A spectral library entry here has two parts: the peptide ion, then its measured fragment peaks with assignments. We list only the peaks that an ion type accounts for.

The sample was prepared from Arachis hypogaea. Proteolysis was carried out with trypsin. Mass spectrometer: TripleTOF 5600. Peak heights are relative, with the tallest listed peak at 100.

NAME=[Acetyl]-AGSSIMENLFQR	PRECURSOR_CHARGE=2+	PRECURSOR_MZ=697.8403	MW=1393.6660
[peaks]
mz=171.0748 int=18 b2; mz=175.1178 int=33 y1
mz=240.0990 int=24 b3-H2O; mz=303.1828 int=12 y2
mz=327.1287 int=30 b4-H2O; mz=450.2458 int=19 y3
mz=563.3306 int=15 y4; mz=677.3834 int=32 y5
mz=806.4307 int=25 y6; mz=937.4577 int=100 y7
mz=1137.5676 int=14 y9
Certainty: 99%

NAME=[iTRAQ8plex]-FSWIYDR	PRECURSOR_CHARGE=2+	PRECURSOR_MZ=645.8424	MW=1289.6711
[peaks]
mz=136.0741 int=27 imm Y; mz=158.0917 int=9 y1-NH3
mz=159.0921 int=41 imm W; mz=175.1177 int=100 y1
mz=273.1189 int=14 y2-NH3; mz=424.2843 int=8 a1
mz=436.1812 int=21 y3-NH3; mz=452.2764 int=47 b1
mz=453.2068 int=21 y3; mz=539.3130 int=20 b2
mz=566.3026 int=16 y4; mz=707.3781 int=8 b3-H2O
mz=725.3942 int=22 b3; mz=838.4698 int=18 b4
mz=839.4105 int=41 y6; mz=1001.5515 int=9 b5
mz=1116.5675 int=12 b6
Certainty: 99%

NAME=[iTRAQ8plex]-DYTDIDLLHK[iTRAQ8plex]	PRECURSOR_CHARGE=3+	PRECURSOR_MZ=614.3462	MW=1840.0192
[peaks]
mz=110.0694 int=100 imm H; mz=136.0762 int=38 imm Y
mz=305.2106 int=46 tag ion; mz=420.2441 int=36 b1
mz=451.3140 int=82 y1; mz=583.3073 int=33 b2
mz=588.3768 int=49 y2; mz=799.3656 int=82 b4
mz=912.4461 int=15 b5; mz=1027.5004 int=56 b6
mz=1140.5562 int=22 b7
Certainty: 99%

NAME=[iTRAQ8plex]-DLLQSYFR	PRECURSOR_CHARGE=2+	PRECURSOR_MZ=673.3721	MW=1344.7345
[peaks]
mz=136.0741 int=5 imm Y; mz=158.0920 int=2 y1-NH3
mz=175.1186 int=8 y1; mz=305.1631 int=4 y2-NH3
mz=305.2123 int=3 tag ion; mz=322.1912 int=1 y2
mz=420.2390 int=20 b1; mz=468.2230 int=2 y3-NH3
mz=485.2544 int=2 y3; mz=505.3191 int=2 a2
mz=533.3220 int=7 b2; mz=572.2725 int=2 y4
mz=700.3512 int=2 y5; mz=774.4576 int=3 b4
mz=813.4331 int=4 y6; mz=861.5068 int=2 b5
mz=926.5040 int=14 y7; mz=1024.5632 int=2 b6
mz=1345.7412 int=100 p
Certainty: 99%